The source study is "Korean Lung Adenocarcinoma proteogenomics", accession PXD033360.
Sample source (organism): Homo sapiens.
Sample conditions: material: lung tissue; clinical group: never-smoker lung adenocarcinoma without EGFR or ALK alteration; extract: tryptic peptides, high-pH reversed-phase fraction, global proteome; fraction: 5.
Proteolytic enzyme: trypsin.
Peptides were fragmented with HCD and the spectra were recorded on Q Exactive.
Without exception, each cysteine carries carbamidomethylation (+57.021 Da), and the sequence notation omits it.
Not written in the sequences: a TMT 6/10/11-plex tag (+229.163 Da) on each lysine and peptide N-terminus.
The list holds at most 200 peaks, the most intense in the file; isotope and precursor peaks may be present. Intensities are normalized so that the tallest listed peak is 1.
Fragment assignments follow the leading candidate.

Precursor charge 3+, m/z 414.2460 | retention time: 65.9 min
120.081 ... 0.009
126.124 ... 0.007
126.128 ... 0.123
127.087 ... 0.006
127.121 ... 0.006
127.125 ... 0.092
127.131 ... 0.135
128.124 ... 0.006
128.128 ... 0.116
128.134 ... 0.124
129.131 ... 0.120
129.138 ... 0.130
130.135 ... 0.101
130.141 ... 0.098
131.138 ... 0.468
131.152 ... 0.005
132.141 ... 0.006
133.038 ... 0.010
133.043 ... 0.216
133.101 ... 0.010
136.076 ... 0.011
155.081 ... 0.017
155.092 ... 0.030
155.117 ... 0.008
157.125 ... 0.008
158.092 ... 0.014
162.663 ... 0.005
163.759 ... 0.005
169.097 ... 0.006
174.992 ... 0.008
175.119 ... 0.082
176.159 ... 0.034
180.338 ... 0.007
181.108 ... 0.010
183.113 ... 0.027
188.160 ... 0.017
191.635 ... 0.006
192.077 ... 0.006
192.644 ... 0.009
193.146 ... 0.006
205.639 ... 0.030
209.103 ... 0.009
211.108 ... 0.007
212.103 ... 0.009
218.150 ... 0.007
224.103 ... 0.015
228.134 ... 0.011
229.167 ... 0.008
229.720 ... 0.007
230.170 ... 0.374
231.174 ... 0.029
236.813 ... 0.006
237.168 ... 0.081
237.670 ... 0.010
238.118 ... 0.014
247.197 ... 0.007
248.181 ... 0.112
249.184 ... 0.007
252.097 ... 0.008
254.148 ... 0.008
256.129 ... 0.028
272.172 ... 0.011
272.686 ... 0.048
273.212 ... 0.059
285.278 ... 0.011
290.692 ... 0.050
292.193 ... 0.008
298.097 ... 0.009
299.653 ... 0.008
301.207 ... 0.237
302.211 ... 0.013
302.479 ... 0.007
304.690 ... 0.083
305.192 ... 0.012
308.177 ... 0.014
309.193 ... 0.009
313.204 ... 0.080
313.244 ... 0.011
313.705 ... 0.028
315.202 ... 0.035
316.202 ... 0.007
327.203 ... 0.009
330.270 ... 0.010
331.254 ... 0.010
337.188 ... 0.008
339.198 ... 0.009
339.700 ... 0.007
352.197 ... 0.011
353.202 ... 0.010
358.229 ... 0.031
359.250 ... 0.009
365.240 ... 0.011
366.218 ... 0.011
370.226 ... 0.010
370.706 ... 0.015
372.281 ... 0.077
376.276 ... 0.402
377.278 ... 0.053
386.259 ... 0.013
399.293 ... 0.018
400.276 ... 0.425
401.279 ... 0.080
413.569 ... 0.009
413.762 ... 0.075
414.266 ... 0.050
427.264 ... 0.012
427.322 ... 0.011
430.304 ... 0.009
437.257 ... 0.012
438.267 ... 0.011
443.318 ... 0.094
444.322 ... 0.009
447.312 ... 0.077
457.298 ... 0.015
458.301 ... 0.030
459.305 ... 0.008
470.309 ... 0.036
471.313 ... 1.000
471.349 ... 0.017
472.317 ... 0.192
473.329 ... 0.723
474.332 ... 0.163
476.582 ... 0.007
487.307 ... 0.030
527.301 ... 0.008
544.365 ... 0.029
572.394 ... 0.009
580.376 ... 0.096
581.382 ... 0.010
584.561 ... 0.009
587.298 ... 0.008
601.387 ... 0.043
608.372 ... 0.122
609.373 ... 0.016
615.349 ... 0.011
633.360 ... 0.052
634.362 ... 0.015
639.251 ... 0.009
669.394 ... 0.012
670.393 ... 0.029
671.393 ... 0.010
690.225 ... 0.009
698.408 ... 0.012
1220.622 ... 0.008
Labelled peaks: 126.124 tag reporter, 126.128 tag reporter, 127.121 tag reporter, 127.125 tag reporter, 127.131 tag reporter, 128.124 tag reporter, 128.128 tag reporter, 128.134 tag reporter, 129.131 tag reporter, 129.138 tag reporter, 130.135 tag reporter, 130.141 tag reporter, 131.138 tag reporter, 132.141 tag reporter M+1, 133.043 immonium C(cam), 181.108 int(AH-CO), 209.103 int(AH), 230.170 intact tag, 231.174 intact tag M+1, 237.168 y2 2+, 237.670 y2 2+ M+1, 273.212 a1, 298.097 int(HC), 301.207 b1, 302.211 b1 M+1, 304.690 b4 2+, 305.192 b4 2+ M+1, 359.250 y1-NH3, 372.281 a2, 376.276 y1, 377.278 y1 M+1, 400.276 b2, 401.279 b2 M+1, 443.318 a3, 444.322 a3 M+1, 471.313 b3, 472.317 b3 M+1, 473.329 y2, 474.332 y2 M+1, 580.376 a4, 581.382 a4 M+1, 608.372 b4, 609.373 b4 M+1, 615.349 y3-H2O, 633.360 y3, 634.362 y3 M+1
Putative peptide: AVAHCPK
Confidence: almost certain, 99%
Could also be: none
PTMs: only the fixed ones; Formula: C49[13C]8H95N13[15N]2O13S; Precursor mass error: -0.2 ppm; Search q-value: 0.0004; Source protein: Pre-mRNA-processing factor 6 (PRPF6, O94906); Residues: 600-606; Organism: Homo sapiens; Measured neutral mass: 1239.716 Da; Order taken from the database: none